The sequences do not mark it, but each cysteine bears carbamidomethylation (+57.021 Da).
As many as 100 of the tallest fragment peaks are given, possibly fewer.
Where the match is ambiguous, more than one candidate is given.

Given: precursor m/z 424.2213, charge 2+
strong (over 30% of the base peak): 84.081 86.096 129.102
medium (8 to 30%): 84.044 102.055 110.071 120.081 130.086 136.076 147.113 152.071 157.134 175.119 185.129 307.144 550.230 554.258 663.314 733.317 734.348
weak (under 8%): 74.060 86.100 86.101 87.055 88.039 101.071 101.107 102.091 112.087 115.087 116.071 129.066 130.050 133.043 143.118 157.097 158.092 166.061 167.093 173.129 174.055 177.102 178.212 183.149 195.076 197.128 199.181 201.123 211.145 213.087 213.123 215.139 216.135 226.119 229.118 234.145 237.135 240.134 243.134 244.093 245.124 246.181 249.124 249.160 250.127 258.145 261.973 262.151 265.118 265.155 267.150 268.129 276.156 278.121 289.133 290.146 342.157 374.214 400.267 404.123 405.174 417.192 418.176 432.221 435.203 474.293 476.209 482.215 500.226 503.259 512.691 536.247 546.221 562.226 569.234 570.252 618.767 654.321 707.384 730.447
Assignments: 147.113 y1, 307.144 y2, 435.203 y3, 550.230 y4, 663.314 y5, 734.348 y6, 185.129 b2, 129.102 y1-H2O, 130.086 y1-NH3, 289.133 y2-H2O, 417.192 y3-H2O, 418.176 y3-NH3, 157.134 a2, 404.123 int. DQC, 84.044 immonium Q-NH3, 84.081 immonium K-NH3, 86.096 immonium L/I, 88.039 immonium D, 101.071 immonium Q, 101.107 immonium K, 133.043 immonium C(cam)
Assignment: IAIDQCK - 99%
Mods: only the fixed ones | Chemical formula: C35H62N10O12S | Precursor error: +1.3 ppm | Explained intensity: 51% | Precursor neutral mass: 846.428 Da | Residues whose order the peaks leave open: none

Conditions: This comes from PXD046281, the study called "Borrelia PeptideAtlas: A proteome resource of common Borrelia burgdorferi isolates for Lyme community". The sample was prepared from Borreliella burgdorferi. Sample conditions: run type: fraction series; strain: B31-5A4; extract: total proteome, high pH reversed-phase fractionation; fraction: fraction 10.